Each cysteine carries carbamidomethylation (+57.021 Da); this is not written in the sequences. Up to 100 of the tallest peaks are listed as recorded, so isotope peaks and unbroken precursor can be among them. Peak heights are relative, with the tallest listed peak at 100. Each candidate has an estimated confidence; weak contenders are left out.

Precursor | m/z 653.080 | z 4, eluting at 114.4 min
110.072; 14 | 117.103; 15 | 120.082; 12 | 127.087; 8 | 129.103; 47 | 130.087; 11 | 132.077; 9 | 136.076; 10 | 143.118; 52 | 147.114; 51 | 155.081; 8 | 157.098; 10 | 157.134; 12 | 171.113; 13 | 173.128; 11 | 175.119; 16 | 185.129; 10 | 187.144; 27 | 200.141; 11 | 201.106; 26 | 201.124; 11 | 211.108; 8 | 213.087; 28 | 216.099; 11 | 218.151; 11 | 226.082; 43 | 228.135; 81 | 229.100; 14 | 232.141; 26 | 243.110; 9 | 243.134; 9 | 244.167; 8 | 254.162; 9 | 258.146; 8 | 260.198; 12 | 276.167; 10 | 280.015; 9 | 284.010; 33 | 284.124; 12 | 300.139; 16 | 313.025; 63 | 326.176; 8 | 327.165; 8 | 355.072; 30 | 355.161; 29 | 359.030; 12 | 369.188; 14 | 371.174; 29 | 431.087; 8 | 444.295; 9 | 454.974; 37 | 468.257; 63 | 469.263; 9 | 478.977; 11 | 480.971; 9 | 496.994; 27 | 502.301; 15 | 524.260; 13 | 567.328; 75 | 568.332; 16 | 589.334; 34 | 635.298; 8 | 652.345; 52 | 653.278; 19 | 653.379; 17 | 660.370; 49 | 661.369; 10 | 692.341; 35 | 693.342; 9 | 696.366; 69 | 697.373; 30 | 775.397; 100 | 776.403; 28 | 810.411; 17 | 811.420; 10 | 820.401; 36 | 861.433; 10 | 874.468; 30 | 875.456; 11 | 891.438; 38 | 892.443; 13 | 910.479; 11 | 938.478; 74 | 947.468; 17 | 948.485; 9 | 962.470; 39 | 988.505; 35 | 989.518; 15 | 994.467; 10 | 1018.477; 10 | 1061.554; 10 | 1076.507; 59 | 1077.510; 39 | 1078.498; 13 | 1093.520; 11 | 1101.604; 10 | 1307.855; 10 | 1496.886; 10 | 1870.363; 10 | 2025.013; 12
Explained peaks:
m/z 147.114: y1 +K
m/z 218.151: y2 +A
m/z 502.301: y5 +GNL
m/z 589.334: y6 +S
m/z 660.370: y7 +A
m/z 775.397: y8 +D
m/z 874.468: y9 +V
m/z 988.505: y10 +N
m/z 1101.604: y11 +L
m/z 254.162: b2 +RP
m/z 369.188: b3 +D
m/z 468.257: b4 +V
m/z 567.328: b5 +V
m/z 696.366: b6 +E
m/z 810.411: b7 +N
m/z 938.478: b8 +Q
m/z 129.103: y1-H2O
m/z 130.087: y1-NH3
m/z 200.141: y2-H2O
m/z 201.124: y2-NH3
m/z 891.438: y18-NH3++
m/z 910.479: a8
m/z 216.099: int. ASG
m/z 284.124: int. PDA
m/z 355.161: int. PDAA
m/z 469.263: b4 13C
m/z 568.332: b5 13C
m/z 661.369: y7 13C
m/z 697.373: b6 13C
m/z 776.403: y8 13C
m/z 811.420: b7 13C
Leading candidate: RPDVVENQPDAASQLNVDASGNLAK at M+1
Certainty: probable
Modifications: none | Molecular formula: C108H178N34O41 | Bond coverage: 16 of 24 | From protein: Methionine adenosyltransferase 2 subunit beta (MAT2B, Q9NZL9) | Observed mass: 2608.291 Da (M+1 peak)

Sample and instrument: The sample is from Homo sapiens. Method study testing whether an ultra-tolerant (±500 Da) Sequest database search can assign the many unmatched MS/MS spectra in shotgun proteomics as peptides carrying known or unknown modifications. A deep HEK293T cell proteome dataset, fractionated into 12 fractions each acquired twice, served as test data. Recorded for this sample: strain: HEK293T; material: cells; method: Q Exactive, data-dependent MS/MS. The digesting enzyme was trypsin. The technique used to fragment the peptides was HCD.